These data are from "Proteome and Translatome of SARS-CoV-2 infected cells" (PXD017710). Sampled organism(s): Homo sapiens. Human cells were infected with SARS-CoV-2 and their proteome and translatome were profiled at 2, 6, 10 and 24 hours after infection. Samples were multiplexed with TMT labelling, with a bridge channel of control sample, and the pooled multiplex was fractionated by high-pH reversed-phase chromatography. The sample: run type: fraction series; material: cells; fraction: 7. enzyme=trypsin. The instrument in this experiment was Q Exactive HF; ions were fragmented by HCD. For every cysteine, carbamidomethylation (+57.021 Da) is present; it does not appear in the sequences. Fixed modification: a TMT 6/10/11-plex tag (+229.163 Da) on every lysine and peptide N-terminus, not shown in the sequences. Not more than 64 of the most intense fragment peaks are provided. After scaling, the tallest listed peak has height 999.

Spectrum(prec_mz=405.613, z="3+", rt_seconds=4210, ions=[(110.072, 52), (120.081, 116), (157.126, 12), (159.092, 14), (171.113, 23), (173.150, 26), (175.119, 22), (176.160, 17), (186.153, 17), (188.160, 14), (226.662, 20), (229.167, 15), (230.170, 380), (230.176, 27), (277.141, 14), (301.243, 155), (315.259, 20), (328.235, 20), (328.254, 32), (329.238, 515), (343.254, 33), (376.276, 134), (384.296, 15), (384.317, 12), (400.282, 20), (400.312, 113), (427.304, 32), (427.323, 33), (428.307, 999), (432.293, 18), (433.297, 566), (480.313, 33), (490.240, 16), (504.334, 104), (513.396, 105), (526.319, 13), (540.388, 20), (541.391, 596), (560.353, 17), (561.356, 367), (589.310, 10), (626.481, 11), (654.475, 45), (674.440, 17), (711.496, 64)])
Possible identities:
1. VVIIGAGK - almost certain
Modified residues: only the fixed ones
Intensity explained: 85%
Backbone bonds with an ion: 7 of 7
Protein: Neutral alpha-glucosidase AB (GANAB, Q14697)
Organism: Homo sapiens
Neutral mass: 1213.817 Da
Residues whose order the peaks leave open: none
Fragment annotation: int IG at 171.11, whole tag at 230.17, a1 at 301.24, b1 at 329.24, y1 at 376.28, a2 at 400.31, b2 at 428.31, y2 at 433.30, y3 at 504.33, a3 at 513.40, b3 at 541.39, y4 at 561.36, a4 at 626.48, b4 at 654.48, y5 at 674.44, b5 at 711.50